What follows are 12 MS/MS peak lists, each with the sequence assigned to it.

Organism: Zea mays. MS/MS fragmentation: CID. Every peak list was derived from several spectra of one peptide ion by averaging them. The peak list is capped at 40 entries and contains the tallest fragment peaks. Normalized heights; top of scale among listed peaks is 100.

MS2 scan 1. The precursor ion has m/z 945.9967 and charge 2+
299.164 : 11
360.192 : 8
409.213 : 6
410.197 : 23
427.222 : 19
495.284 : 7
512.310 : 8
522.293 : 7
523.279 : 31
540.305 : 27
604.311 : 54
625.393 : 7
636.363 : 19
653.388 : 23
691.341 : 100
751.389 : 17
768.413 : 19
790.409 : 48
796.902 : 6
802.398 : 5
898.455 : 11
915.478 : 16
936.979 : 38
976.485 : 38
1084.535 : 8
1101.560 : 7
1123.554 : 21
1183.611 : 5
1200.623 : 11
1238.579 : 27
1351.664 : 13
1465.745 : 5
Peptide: QGLQLLDFWVSPFGQR
Conf.: confident
Modified residues: none
Calculated mass: 1889.9788 Da
Matched intensity: 96%
Order not shown by the fragments: Q1-L3, P12-F13, G14-R16
Fragment ions: 299.164 -> b3, 360.192 -> y3, 409.213 -> b4-H2O, 410.197 -> b4-NH3, 427.222 -> b4, 512.310 -> a5, 522.293 -> b5-H2O, 523.279 -> b5-NH3, 540.305 -> b5, 604.311 -> y5, 625.393 -> a6, 636.363 -> b6-NH3, 653.388 -> b6, 691.341 -> y6, 751.389 -> b7-NH3, 768.413 -> b7, 790.409 -> y7, 796.902 -> y13^2+, 898.455 -> b8-NH3, 915.478 -> b8, 936.979 -> p-H2O^2+, 976.485 -> y8, 1084.535 -> b9-NH3, 1101.560 -> b9, 1123.554 -> y9, 1200.623 -> b10, 1238.579 -> y10, 1351.664 -> y11

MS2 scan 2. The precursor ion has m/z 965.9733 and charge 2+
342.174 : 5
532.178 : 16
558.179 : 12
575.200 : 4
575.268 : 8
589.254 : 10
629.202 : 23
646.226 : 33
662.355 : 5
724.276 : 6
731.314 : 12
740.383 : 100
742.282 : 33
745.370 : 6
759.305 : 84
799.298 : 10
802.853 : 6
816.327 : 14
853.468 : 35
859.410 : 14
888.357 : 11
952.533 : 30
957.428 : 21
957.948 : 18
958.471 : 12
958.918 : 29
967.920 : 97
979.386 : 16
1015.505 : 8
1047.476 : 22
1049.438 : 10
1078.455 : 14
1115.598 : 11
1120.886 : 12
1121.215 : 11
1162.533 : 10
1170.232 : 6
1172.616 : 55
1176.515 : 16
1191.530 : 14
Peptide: SDEAENIGYVIPTTVVSH
Conf.: fairly confident
Modified residues: none
Calculated mass: 1929.9320 Da
Matched intensity: 59%
Order not shown by the fragments: S1-E5, P12-V15, V16-H18
Fragment ions: 342.174 -> y3, 532.178 -> b5, 629.202 -> b6-NH3, 646.226 -> b6, 731.314 -> a7, 740.383 -> y7, 742.282 -> b7-NH3, 759.305 -> b7, 799.298 -> b8-NH3, 816.327 -> b8, 853.468 -> y8, 952.533 -> y9, 979.386 -> b9, 1078.455 -> b10, 1115.598 -> y10, 1172.616 -> y11, 1191.530 -> b11

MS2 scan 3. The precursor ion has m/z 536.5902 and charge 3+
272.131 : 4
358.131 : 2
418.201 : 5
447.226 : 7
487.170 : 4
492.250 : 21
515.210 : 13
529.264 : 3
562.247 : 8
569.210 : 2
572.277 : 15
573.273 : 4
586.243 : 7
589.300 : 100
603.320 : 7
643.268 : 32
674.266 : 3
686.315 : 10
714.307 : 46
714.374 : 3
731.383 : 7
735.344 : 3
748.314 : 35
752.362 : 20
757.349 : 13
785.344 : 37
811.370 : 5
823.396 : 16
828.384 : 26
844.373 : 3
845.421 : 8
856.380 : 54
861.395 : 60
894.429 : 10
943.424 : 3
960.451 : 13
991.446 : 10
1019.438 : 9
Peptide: RDQDAGAAAYPGPYR
Conf.: confident
Modified residues: none
Calculated mass: 1606.7488 Da
Matched intensity: 72%
Order not shown by the fragments: R1-D2, Q3-D4, G12-R15
Fragment ions: 272.131 -> b2, 418.201 -> y3-NH3, 492.250 -> y4, 515.210 -> b4, 572.277 -> y5-NH3, 573.273 -> y5-NH3 M+1, 586.243 -> b5, 589.300 -> y5, 643.268 -> b6, 686.315 -> a7, 714.307 -> b7, 735.344 -> y6-NH3, 752.362 -> y6, 757.349 -> a8, 785.344 -> b8, 823.396 -> y7, 828.384 -> a9, 856.380 -> b9, 894.429 -> y8, 991.446 -> a10, 1019.438 -> b10

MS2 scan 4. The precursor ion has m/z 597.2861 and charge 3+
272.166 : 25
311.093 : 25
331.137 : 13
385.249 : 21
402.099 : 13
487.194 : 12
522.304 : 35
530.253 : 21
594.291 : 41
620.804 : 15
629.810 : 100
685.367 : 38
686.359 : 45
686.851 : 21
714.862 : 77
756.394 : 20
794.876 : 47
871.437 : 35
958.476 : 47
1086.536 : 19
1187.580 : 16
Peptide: SNC[Carbamidomethyl]GIATQSWYHIPR
Conf.: confident
Modified residues: carbamidomethylation on C3
Calculated mass: 1788.8366 Da
Matched intensity: 93%
Order not shown by the fragments: S1-N2, P14-R15
Fragment ions: 272.166 -> y2, 331.137 -> int C[Carbamidomethyl]GI, 385.249 -> y3, 402.099 -> b4-NH3, 487.194 -> int WYH, 522.304 -> y4, 530.253 -> y13^3+, 594.291 -> y9^2+, 620.804 -> y10-H2O^2+, 629.810 -> y10^2+, 685.367 -> y5, 686.359 -> y11^2+, 686.851 -> y11^2+ M+1, 714.862 -> y12^2+, 794.876 -> y13^2+, 871.437 -> y6, 958.476 -> y7, 1086.536 -> y8, 1187.580 -> y9

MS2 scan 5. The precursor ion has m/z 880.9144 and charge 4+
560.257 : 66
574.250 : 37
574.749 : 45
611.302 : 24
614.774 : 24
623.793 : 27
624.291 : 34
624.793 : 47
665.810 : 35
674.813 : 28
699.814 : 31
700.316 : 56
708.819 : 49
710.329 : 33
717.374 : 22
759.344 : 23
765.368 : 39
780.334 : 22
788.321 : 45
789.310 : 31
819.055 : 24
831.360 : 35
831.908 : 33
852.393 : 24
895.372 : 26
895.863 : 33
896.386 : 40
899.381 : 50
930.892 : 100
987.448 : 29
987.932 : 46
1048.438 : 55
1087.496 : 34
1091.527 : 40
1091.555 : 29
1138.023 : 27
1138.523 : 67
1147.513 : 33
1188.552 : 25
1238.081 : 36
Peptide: RPASNM[Oxidation]DPYVVTSLIAETTMLWEPSHSN[Deamidated]GDGK
Conf.: fairly confident
Modified residues: oxidation on M6 and deamidation on N28
Calculated mass: 3519.6286 Da
Matched intensity: 59%
Order not shown by the fragments: R1-D7, P8-Y9, S13-L14, E17-T18, T19-E23, P24-K32
Fragment ions: 574.250 -> b10^2+, 574.749 -> b10^2+ M+1, 614.774 -> b11-H2O^2+, 623.793 -> b11^2+, 624.291 -> b11^2+ M+1, 624.793 -> b11^2+ M+2, 665.810 -> b12-NH3^2+, 708.819 -> b13-H2O^2+, 765.368 -> b14-H2O^2+, 780.334 -> y14^2+, 788.321 -> b7, 895.372 -> y16^2+, 895.863 -> y16^2+ M+1, 899.381 -> y9, 930.892 -> y17^2+, 987.448 -> y18^2+, 1048.438 -> b9, 1087.496 -> y20^2+, 1138.023 -> y21^2+, 1138.523 -> y21^2+ M+1, 1147.513 -> b10, 1238.081 -> b22-H2O^2+

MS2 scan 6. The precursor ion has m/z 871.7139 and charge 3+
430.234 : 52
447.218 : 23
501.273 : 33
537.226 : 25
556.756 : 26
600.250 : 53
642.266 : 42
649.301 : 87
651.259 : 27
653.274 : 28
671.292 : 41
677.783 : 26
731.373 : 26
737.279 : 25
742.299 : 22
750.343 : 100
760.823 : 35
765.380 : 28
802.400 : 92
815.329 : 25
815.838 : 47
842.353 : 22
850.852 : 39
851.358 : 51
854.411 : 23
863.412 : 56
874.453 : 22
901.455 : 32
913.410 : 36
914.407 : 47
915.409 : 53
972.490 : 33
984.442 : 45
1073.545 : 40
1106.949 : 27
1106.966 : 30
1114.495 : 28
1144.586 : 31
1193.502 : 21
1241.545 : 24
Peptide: SLSNPTSHSEC[Carbamidomethyl]TAEQAYTW[Oxidation]SQGR
Conf.: fairly confident
Modified residues: carbamidomethylation on C11 and oxidation on W19
Calculated mass: 2612.1198 Da
Matched intensity: 42%
Protein's organism: Zea mays
Order not shown by the fragments: S1-T12, S20-R23
Fragment ions: 447.218 -> y4, 556.756 -> y9^2+, 642.266 -> b12-H2O^2+, 649.301 -> y5, 651.259 -> b12^2+, 677.783 -> b13-H2O^2+, 742.299 -> b14-H2O^2+, 750.343 -> y6, 815.329 -> b15^2+, 815.838 -> b15^2+ M+1, 842.353 -> b16-NH3^2+, 850.852 -> b16^2+, 851.358 -> b16^2+ M+1, 913.410 -> y7, 984.442 -> y8, 1241.545 -> y10

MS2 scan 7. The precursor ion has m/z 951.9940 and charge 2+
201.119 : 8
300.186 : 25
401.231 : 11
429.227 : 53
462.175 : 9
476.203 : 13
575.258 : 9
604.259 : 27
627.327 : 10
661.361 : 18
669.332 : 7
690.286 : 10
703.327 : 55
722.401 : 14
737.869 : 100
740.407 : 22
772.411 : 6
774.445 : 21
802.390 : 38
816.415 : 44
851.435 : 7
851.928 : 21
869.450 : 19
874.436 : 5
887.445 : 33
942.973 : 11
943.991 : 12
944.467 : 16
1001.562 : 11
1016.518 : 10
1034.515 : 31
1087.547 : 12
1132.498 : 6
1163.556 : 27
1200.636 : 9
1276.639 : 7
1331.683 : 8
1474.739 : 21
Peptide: SIVEPTLEFAIVQDADR
Conf.: confident
Modified residues: none
Calculated mass: 1901.9735 Da
Matched intensity: 82%
Order not shown by the fragments: S1-I2, P5-T6, D14-R17
Fragment ions: 201.119 -> b2, 300.186 -> b3, 401.231 -> a4, 429.227 -> b4, 476.203 -> y4, 604.259 -> y5, 627.327 -> b6, 703.327 -> y6, 722.401 -> b7-H2O, 737.869 -> y13^2+, 740.407 -> b7, 802.390 -> y14^2+, 816.415 -> y7, 851.435 -> b8-H2O, 851.928 -> y15^2+, 869.450 -> b8, 887.445 -> y8, 942.973 -> p-H2O^2+, 1016.518 -> b9, 1034.515 -> y9, 1087.547 -> b10, 1163.556 -> y10, 1200.636 -> b11, 1276.639 -> y11, 1474.739 -> y13

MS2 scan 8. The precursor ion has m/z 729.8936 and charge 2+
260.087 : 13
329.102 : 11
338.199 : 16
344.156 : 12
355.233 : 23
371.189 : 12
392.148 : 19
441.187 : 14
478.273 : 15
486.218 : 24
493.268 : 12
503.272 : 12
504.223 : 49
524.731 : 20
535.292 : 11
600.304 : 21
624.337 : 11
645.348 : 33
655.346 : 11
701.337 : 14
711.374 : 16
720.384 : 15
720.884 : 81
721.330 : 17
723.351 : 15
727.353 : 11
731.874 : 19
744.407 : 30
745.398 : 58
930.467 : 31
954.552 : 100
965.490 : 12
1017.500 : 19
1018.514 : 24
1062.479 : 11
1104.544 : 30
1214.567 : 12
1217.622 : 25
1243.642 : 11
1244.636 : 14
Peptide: QLLSSGQEIELNK
Conf.: confident
Modified residues: none
Calculated mass: 1457.7726 Da
Matched intensity: 39%
Order not shown by the fragments: Q1-L2, G6-Q7, E8-I9, E10-K13
Fragment ions: 338.199 -> b3-NH3, 355.233 -> b3, 371.189 -> int QEI, 503.272 -> y4, 600.304 -> y11-H2O^2+, 720.884 -> p-H2O^2+, 745.398 -> y6, 930.467 -> y8, 1017.500 -> y9, 1018.514 -> y9 M+1, 1104.544 -> y10, 1217.622 -> y11

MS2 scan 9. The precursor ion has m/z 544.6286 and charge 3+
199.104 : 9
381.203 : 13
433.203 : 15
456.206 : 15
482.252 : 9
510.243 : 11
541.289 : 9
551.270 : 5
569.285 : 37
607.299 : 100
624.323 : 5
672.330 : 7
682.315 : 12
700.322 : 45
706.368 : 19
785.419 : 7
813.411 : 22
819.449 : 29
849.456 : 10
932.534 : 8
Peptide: SPAEALMILVPEAYK
Conf.: confident
Modified residues: none
Calculated mass: 1630.8640 Da
Matched intensity: 90%
Protein's organism: Zea mays
Order not shown by the fragments: S1-A5, A13-K15
Fragment ions: 381.203 -> y3, 456.206 -> b5, 482.252 -> int PAEAL, 510.243 -> y4, 541.289 -> a6, 551.270 -> b6-H2O, 569.285 -> b6, 607.299 -> y5, 672.330 -> a7, 682.315 -> b7-H2O, 700.322 -> b7, 706.368 -> y6, 785.419 -> a8, 813.411 -> b8, 819.449 -> y7, 932.534 -> y8

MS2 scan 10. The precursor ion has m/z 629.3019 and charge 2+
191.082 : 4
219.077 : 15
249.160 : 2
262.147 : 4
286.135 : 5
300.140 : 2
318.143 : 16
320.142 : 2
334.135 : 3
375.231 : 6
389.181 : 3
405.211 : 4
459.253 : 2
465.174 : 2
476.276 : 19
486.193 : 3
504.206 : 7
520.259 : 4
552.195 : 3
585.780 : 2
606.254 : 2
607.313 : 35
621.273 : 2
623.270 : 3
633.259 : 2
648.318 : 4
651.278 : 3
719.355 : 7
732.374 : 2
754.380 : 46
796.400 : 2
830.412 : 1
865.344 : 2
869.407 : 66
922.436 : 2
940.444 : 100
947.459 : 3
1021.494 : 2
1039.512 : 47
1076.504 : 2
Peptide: SMVADFMTLSR
Conf.: confident
Modified residues: none
Calculated mass: 1256.5893 Da
Matched intensity: 92%
Order not shown by the fragments: S10-R11
Fragment ions: 191.082 -> a2, 219.077 -> b2, 262.147 -> y2, 286.135 -> int VAD, 318.143 -> b3, 334.135 -> int ADF, 375.231 -> y3, 389.181 -> b4, 459.253 -> y4-NH3, 465.174 -> int ADFM, 476.276 -> y4, 486.193 -> b5-H2O, 504.206 -> b5, 520.259 -> y9^2+, 585.780 -> y10^2+, 607.313 -> y5, 623.270 -> a6, 633.259 -> b6-H2O, 651.278 -> b6, 754.380 -> y6, 865.344 -> b8-H2O, 869.407 -> y7, 922.436 -> y8-H2O, 940.444 -> y8, 1021.494 -> y9-H2O, 1039.512 -> y9

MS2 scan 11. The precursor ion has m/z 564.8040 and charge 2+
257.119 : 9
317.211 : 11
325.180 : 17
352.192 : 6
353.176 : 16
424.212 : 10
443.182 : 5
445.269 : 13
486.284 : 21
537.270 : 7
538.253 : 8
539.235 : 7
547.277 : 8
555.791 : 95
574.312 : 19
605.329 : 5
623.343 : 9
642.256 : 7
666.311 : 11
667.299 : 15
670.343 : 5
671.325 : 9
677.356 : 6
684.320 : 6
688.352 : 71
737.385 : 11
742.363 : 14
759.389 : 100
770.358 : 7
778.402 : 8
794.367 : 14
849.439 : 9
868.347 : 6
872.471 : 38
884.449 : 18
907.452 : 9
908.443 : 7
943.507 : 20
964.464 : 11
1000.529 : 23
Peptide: QGALANEQLGK
Conf.: confident
Modified residues: none
Calculated mass: 1127.5935 Da
Matched intensity: 80%
Order not shown by the fragments: L9-K11
Fragment ions: 257.119 -> b3, 317.211 -> y3, 352.192 -> b4-H2O, 353.176 -> b4-NH3, 424.212 -> b5-NH3, 443.182 -> int ANEQ, 445.269 -> y4, 537.270 -> b6-H2O, 538.253 -> b6-NH3, 555.791 -> p-H2O^2+, 574.312 -> y5, 666.311 -> b7-H2O, 667.299 -> b7-NH3, 670.343 -> y6-H2O, 671.325 -> y6-NH3, 684.320 -> b7, 688.352 -> y6, 742.363 -> y7-NH3, 759.389 -> y7, 794.367 -> b8-H2O, 872.471 -> y8, 907.452 -> b9-H2O, 908.443 -> b9-NH3, 943.507 -> y9, 964.464 -> b10-H2O, 1000.529 -> y10

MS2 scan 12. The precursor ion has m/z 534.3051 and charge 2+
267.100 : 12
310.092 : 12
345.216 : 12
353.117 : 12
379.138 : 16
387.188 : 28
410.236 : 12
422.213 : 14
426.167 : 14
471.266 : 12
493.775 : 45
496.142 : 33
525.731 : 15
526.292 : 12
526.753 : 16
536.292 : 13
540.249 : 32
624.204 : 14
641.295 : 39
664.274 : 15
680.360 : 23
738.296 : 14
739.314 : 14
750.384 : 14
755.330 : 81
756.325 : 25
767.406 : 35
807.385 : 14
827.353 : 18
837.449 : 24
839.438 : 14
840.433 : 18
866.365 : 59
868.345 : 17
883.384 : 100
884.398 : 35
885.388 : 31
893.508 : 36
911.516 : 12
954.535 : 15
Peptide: RTLYM[Oxidation]VLR
Conf.: fairly confident
Modified residues: oxidation on M5
Calculated mass: 1066.5957 Da
Matched intensity: 7%
Order not shown by the fragments: T2-L7
Fragment ions: 680.360 -> y5-NH3, 893.508 -> b7, 911.516 -> y7